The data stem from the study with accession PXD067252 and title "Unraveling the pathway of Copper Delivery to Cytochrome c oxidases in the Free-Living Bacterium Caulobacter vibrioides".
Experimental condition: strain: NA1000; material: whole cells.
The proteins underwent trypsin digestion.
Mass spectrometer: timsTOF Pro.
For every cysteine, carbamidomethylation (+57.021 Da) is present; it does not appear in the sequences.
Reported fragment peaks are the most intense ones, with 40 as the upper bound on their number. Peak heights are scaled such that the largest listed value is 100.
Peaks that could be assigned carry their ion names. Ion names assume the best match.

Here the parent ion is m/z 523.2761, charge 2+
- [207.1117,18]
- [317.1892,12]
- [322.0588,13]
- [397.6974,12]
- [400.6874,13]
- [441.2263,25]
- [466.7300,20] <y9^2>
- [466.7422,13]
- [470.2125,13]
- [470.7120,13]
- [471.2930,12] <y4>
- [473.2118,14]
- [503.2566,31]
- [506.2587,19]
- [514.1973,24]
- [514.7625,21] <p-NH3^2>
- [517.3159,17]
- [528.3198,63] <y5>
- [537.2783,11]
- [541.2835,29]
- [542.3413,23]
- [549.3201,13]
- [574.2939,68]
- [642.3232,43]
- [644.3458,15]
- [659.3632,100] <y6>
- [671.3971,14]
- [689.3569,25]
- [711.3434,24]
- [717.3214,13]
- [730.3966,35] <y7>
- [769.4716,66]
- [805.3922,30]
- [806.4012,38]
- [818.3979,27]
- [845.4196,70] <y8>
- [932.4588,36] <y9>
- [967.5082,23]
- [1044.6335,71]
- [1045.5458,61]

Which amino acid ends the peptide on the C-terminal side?
K (lysine).

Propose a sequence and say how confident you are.
LSDAMGRPAK (prob. 99%)
Probably co-isolated: SFTHAADAAR, charge 2, m/z 523.75; its peaks: 317.1892 is y3, 473.2118 is b4, 503.2566 is y5, 711.3434 is y7